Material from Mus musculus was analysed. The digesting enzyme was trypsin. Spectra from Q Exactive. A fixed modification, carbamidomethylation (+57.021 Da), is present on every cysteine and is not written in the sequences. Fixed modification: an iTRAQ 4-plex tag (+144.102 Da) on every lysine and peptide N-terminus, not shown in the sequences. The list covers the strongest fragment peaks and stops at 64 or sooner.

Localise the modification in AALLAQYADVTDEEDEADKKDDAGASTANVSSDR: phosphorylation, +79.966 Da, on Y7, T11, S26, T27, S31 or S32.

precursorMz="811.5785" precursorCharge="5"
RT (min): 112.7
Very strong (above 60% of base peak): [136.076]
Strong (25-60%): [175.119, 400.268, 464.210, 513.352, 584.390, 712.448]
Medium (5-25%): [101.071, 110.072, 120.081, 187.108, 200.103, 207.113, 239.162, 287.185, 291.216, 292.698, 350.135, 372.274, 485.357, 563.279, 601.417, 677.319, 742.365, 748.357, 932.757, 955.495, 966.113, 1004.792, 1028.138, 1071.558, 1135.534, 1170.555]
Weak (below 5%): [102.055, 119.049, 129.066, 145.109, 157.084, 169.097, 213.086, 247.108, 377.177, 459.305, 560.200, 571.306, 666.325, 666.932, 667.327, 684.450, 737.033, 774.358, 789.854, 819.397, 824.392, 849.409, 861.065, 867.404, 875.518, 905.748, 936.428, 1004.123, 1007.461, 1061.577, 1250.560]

T11 bears the modification, and the peptide is AALLAQYADVT[+79.9663]DEEDEADKKDDAGASTANVSSDR. b(7) at 875.518 and b(9) at 1061.577 can be matched with the modification on T11, but not with it on Y7. y(19)^3 at 742.365, y(16)^2 at 955.495 and y(12) at 1135.534 will fit T11 but will not fit S26. The observation of y(19)^3 at 742.365, y(16)^2 at 955.495 and y(12) at 1135.534 is consistent with T11 and inconsistent with T27.

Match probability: 98%
Ions assigned:
* 136.076 = Y immonium
* 400.268 = b(3)
* 513.352 = b(4)
* 712.448 = b(6)
* 175.119 = y(1)
* 464.210 = y(4)
* 584.390 = b(5)
* 955.495 = y(16)^2
* 677.319 = y(6)
* 350.135 = int. YAD
* 372.274 = a(3)
* 101.071 = Q immonium
* 287.185 = b(2)
* 563.279 = y(5)
* 1135.534 = y(12)
* 200.103 = int. AQ
* 742.365 = y(19)^3
* 187.108 = int. VS
* 485.357 = a(4)
* 748.357 = y(7)
* 1170.555 = y(20)^2
* 145.109 = intact tag
* 1250.560 = y(13)
* 102.055 = E immonium
* 1061.577 = b(9)
* 684.450 = a(6)
* 377.177 = y(3)
* 875.518 = b(7)
* 169.097 = int. VS-H2O
* 129.066 = int. AG
* 819.397 = y(15)^2
* 849.409 = y(8)